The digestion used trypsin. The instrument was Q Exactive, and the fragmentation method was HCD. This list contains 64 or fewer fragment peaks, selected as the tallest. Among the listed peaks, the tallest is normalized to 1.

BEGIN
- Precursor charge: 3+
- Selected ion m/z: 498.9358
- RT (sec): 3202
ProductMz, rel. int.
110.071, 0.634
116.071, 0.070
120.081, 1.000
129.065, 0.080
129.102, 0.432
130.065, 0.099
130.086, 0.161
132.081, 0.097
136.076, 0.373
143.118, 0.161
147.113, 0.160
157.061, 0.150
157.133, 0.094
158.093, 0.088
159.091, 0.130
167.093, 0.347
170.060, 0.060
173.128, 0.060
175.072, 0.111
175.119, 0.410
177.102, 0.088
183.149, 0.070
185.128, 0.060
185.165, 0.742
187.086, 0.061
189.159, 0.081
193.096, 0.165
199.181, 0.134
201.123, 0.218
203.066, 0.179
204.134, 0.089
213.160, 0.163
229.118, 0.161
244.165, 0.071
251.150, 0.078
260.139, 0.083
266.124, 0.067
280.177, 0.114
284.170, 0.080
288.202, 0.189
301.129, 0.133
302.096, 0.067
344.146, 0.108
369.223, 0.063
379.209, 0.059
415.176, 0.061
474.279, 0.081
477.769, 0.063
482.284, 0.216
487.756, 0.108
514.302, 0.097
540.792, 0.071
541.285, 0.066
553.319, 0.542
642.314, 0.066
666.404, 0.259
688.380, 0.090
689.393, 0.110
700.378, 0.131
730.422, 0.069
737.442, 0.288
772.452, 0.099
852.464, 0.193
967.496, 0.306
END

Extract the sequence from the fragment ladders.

Taking the precursor at m/z 498.9358 with its charge of 3+, we get a neutral mass of 1493.786 Da.

y series, reading in from the C-terminus, initial value water plus a proton (19.018):
y1 175.119: +156.101 = R
y2 288.202: +113.083 = L/I
y3 482.284: +194.082 = H(+57.02)
y4 553.319: +71.035 = A
y5 666.404: +113.085 = L/I
y6 737.442: +71.038 = A
y7 852.464: +115.022 = D
y8 967.496: +115.032 = D
Step from the final y ion to the whole peptide (MH+): 527.30 = residues left unassigned

So far the sequence reads (527.30 Da)DDALAH(cam)LR, with masses in place of the unread parts. L is written for L/I.

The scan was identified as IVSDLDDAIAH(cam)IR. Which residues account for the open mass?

527.30 Da is IVSDL, whose residues add up to 527.296.
Whole peptide: calculated 1493.784 Da, measured 1493.786.

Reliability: fairly confident, 90%
Annotated peaks:
110.071  Imm-H
158.093  y1-NH3
175.119  y1
185.165  a2
213.160  b2
288.202  y2
302.096  internal DDA
344.146  internal DLD
369.223  y6++
379.209  internal IAH(cam)
482.284  y3
540.792  y9++
553.319  y4
666.404  y5
737.442  y6
852.464  y7
967.496  y8